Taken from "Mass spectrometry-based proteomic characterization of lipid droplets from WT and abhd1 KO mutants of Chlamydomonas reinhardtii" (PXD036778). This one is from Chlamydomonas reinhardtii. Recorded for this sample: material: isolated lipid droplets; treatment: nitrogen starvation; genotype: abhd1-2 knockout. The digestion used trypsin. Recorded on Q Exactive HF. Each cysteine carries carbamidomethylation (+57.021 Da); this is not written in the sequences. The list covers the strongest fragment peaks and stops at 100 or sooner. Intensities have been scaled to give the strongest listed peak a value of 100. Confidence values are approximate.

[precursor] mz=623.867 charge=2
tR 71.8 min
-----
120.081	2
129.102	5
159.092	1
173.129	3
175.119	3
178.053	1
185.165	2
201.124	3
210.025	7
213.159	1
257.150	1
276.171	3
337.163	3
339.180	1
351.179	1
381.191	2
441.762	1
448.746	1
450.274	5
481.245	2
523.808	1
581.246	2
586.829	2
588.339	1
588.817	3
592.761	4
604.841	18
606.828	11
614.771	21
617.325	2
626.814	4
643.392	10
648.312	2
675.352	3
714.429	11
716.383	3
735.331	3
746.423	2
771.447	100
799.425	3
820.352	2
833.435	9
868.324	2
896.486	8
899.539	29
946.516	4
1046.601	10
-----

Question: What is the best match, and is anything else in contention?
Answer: SLFKGAGANILR (confidence 99%)

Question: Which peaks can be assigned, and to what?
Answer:
mz,ion
120.08,imm(F)
173.13,a2
175.12,y1
201.12,b2
276.17,internal-FK
441.76,y9-NH3²⁺
450.27,y9²⁺
523.81,y10²⁺
643.39,y6
714.43,y7
771.45,y8
899.54,y9
1046.60,y10